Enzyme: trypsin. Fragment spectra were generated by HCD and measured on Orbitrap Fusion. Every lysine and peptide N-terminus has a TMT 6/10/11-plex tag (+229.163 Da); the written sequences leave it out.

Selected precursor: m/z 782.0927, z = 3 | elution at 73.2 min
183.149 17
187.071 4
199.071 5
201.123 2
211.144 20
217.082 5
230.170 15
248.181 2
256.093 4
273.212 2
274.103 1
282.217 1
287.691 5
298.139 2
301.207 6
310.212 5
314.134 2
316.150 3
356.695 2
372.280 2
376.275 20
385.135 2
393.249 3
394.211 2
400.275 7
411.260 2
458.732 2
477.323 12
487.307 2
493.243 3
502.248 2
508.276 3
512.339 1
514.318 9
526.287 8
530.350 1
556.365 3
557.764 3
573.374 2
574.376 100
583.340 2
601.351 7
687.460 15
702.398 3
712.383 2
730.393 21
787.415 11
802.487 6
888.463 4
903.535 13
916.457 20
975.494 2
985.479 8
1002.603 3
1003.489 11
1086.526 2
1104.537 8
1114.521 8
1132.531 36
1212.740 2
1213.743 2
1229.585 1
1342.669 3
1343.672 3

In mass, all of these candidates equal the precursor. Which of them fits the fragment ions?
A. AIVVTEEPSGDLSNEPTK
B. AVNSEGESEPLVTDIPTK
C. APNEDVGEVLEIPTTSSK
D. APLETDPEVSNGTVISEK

B

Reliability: 99%
Matched peaks:
y3: 574.376
b9: 1132.531
b5: 730.393
int PL: 211.144
y1: 376.275
b7: 916.457
int PL-CO: 183.149
y4: 687.460
intact tag: 230.170
y6: 903.535
y2: 477.323
b6: 787.415
b8: 1003.489
b3: 514.318
a9: 1104.537
int PLVTD: 526.287
b9-H2O: 1114.521
b8-H2O: 985.479
b4: 601.351
b2: 400.275
y5: 802.487
b1: 301.207
int PLV: 310.212
int SE: 217.082
y3++: 287.691
int SE-H2O: 199.071
a7: 888.463
int SEG-H2O: 256.093
int EG: 187.071
y7: 1002.603
b11 iso1: 1343.672
a5: 702.398
b11: 1342.669
int VTD: 316.150
y3-H2O: 556.365
int VT: 201.123
int VTD-H2O: 298.139
a1: 273.212
a8: 975.494
int SEP: 314.134
int PLVT: 411.260
b5-H2O: 712.383
y9 iso1: 1213.743
y9: 1212.740
b4-H2O: 583.340
a2: 372.280
int SEG: 274.103
b10: 1229.585